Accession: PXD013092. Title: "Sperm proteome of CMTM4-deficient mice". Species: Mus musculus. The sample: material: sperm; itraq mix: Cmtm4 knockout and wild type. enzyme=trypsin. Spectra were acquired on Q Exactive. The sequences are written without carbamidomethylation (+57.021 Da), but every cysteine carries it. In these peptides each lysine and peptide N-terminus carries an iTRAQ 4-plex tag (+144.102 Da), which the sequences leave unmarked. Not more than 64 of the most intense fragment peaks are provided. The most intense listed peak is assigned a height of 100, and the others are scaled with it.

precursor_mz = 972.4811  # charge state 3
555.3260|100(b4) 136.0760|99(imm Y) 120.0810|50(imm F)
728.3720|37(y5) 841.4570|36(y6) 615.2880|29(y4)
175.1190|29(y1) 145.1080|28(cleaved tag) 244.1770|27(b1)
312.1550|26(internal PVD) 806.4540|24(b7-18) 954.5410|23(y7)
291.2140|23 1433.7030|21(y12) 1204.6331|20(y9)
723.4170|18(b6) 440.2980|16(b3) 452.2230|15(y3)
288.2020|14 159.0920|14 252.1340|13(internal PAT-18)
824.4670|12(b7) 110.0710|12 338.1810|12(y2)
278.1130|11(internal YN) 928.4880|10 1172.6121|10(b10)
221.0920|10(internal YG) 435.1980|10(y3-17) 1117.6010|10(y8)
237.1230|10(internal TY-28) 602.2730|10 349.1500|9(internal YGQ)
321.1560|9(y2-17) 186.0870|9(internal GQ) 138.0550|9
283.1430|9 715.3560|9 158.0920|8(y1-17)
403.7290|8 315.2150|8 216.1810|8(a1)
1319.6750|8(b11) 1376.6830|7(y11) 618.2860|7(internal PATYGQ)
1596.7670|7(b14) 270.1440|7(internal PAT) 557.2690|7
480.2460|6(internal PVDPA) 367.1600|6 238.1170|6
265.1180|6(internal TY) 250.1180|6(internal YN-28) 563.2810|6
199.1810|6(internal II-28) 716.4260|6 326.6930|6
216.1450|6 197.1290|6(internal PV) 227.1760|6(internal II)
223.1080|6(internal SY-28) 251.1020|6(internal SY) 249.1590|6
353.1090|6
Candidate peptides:
- VPVDPATYGQFYGGDSYIILYNYR 99%
Precursor mass error: -2.9 ppm | Explained intensity: 82% | Backbone bonds with an ion: 19 of 23 | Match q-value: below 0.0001 | Residues whose order the peaks leave open: P2-V3, P5-A6, Y8-Q10